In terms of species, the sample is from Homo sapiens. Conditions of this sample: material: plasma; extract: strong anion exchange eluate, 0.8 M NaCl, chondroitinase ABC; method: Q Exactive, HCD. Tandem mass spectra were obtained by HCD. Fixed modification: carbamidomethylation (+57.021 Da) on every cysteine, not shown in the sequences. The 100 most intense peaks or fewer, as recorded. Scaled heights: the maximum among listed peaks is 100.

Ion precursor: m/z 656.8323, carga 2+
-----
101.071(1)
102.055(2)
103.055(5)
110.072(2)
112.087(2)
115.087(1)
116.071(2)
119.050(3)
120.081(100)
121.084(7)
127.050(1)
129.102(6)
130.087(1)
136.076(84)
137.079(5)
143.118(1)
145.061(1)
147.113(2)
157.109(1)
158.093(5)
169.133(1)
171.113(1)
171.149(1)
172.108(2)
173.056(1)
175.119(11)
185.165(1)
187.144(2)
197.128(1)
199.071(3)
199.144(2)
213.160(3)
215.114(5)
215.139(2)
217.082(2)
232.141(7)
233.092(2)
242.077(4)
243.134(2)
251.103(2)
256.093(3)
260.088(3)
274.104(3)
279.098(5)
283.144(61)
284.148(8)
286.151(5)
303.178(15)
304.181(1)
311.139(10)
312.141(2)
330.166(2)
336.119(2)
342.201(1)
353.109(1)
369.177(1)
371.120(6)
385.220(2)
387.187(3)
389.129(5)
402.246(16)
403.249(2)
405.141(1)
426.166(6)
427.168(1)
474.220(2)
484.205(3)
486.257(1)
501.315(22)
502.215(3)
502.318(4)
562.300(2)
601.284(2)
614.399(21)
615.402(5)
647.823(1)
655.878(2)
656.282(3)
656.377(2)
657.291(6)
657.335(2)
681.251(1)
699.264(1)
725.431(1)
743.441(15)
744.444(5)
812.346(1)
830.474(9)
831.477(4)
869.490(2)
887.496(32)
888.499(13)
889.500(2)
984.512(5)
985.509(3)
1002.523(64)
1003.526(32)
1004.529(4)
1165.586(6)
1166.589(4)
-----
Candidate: FYDGSEIVVAGR
Match confidence: near certain, 99%
Modifications: none
Mass error: +3.1 ppm
Matched intensity: 91%
Organism: Homo sapiens
Precursor neutral mass: 1311.650 Da
Fragment assignments:
ion	m/z
y1 +R	175.12
y2 +G	232.14
y3 +A	303.18
y4 +V	402.25
y5 +V	501.32
y6 +I	614.40
y7 +E	743.44
y8 +S	830.47
y9 +G	887.50
y10 +D	1002.52
y11 +Y	1165.59
b2 +FY	311.14
b3 +D	426.17
b6 +GSE	699.26
b7 +I	812.35
y1-H2O	157.11
y1-NH3	158.09
y2-NH3	215.11
y3-NH3	286.15
y4-NH3	385.22
y7-H2O	725.43
y9-H2O	869.49
y10-H2O	984.51
b6-H2O	681.25
a2	283.14
precursor-H2O++	647.82
internal GS-H2O	127.05
internal VA-CO	143.12
internal GS	145.06
internal VA	171.11
internal VV-CO	171.15
internal DG	173.06
internal IV-CO	185.17
internal SE-H2O	199.07
internal VV	199.14
internal IV	213.16
internal EI-CO	215.14
internal SE	217.08
internal DGS-H2O	242.08
internal EI	243.13
internal YD-CO	251.10
internal GSE-H2O	256.09
internal DGS	260.09
internal GSE	274.10
internal YD	279.10
internal SEI	330.17
internal YDG	336.12
internal EIV	342.20
internal GSEI	387.19
internal DGSE	389.13
Imm-E	102.06
Imm-R-NH3	112.09
Imm-F	120.08
Imm-Y	136.08
Imm-F 13C	121.08
Imm-Y 13C	137.08
a2 13C	284.15
y3 13C	304.18
b2 13C	312.14
y4 13C	403.25
b3 13C	427.17
y5 13C	502.32
y6 13C	615.40
y7 13C	744.44
y8 13C	831.48
y9 13C	888.50
y9 13C2	889.50
y10-H2O 13C	985.51
y10 13C	1003.53
y10 13C2	1004.53
y11 13C	1166.59